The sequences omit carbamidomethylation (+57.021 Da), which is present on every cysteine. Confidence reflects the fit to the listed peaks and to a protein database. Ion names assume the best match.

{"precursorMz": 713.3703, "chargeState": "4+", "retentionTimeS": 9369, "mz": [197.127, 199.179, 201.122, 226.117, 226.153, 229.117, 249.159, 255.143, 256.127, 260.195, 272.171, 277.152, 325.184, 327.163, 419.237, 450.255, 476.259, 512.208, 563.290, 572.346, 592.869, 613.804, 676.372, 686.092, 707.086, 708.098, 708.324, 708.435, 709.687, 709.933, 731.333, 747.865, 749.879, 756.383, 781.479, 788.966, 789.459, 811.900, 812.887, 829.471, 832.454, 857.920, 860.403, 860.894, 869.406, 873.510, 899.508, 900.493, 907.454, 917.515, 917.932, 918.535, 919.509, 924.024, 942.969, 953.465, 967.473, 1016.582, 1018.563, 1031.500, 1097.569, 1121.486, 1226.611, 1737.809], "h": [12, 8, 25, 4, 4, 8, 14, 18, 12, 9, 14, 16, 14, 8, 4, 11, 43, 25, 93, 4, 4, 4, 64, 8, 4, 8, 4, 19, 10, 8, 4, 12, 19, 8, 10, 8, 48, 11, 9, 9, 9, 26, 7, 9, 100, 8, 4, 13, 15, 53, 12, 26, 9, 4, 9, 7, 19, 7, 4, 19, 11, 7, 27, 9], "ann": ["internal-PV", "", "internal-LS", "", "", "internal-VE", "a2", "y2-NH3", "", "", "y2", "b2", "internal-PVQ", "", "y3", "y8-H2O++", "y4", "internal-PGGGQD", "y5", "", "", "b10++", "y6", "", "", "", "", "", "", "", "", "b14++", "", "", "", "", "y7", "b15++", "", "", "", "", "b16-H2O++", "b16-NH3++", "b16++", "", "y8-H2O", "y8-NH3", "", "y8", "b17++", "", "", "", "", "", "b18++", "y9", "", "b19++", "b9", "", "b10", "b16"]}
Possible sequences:
1) LYVELHRGEEPGGGQDPVQLLSGFPR, 0.99
Molecular formula: C127H196N36O39; Calculated monoisotopic mass: 2849.4460 Da; Bond coverage: 14 of 25; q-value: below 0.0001; Order not shown by the fragments: L1-Y2, V3-E9, P11-G14, P25-R26

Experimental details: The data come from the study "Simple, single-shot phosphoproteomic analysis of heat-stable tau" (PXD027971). Species listed for the study: Macaca mulatta and Rattus norvegicus. Experimental condition: material: dorsolateral prefrontal cortex; time: 28.6 years of age; age group: aged; extract: heat-stable fraction, total lysate (unenriched). Cleaved with trypsin. The peptides were measured on Q Exactive.